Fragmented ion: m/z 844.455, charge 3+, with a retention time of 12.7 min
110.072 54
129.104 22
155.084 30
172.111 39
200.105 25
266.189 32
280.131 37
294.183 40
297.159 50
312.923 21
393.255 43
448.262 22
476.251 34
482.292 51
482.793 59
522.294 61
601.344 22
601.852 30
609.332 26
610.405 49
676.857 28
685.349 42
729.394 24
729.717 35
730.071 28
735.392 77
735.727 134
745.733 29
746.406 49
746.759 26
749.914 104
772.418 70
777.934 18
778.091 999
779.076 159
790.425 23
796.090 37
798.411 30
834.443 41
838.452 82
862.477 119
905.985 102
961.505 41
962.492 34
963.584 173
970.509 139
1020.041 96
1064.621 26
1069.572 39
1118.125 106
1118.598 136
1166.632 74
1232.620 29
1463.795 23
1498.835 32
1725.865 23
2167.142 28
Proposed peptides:
1. QAPPVVESPQPAETHPQGAPPLRK (0.90)
Intensity explained: 69%; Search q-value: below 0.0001; Protein match: ATPase, AAA-type, core (DEACI_2611, A0A8S0X5U7); Position in protein: 12-35; Precursor neutral mass: 2530.343 Da; Stretches of unproven order: Q1-A2, P9-Q10, P11-E13, T14-H15, P16-A19, P20-K24
Fragment assignments:
110.072 54 H immonium
129.104 22 y(1)-H2O
155.084 30 ?
172.111 39 a(2)
200.105 25 b(2)
266.189 32 ?
280.131 37 b(3)-NH3
294.183 40 int. PPV
297.159 50 b(3)
312.923 21 ?
393.255 43 int. PPVV
448.262 22 ?
476.251 34 b(5)-NH3
482.292 51 y(9)(2+)
482.793 59 y(9)(2+) M+1
522.294 61 int. PPVVE
601.344 22 y(11)(2+)
601.852 30 ?
609.332 26 int. PPVVES
610.405 49 y(5)
676.857 28 ?
685.349 42 ?
729.394 24 ?
729.717 35 ?
730.071 28 ?
735.392 77 ?
735.727 134 ?
745.733 29 ?
746.406 49 ?
746.759 26 ?
749.914 104 y(14)(2+)
772.418 70 ?
777.934 18 ?
778.091 999 y(22)(3+)
779.076 159 ?
790.425 23 b(8)-H2O
796.090 37 ?
798.411 30 ?
834.443 41 ?
838.452 82 precursor-H2O(3+)
862.477 119 y(16)(2+)
905.985 102 y(17)(2+)
961.505 41 y(18)-H2O(2+)
962.492 34 ?
963.584 173 y(9)
970.509 139 y(18)(2+)
1020.041 96 y(19)(2+)
1064.621 26 ?
1069.572 39 y(20)(2+)
1118.125 106 y(21)(2+)
1118.598 136 ?
1166.632 74 y(22)(2+)
1232.620 29 ?
1463.795 23 ?
1498.835 32 y(14)
1725.865 23 ?
2167.142 28 ?

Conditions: The biological material was derived from Acididesulfobacillus acetoxydans. Sample details: strain: DSM 29876; material: cells; medium: anoxic basal medium with glycerol and yeast extract; time: mid-exponential phase; treatment: nitrate as electron acceptor (20 mM nitrate). Enzyme: trypsin. Instrument: Orbitrap Exploris 480, HCD.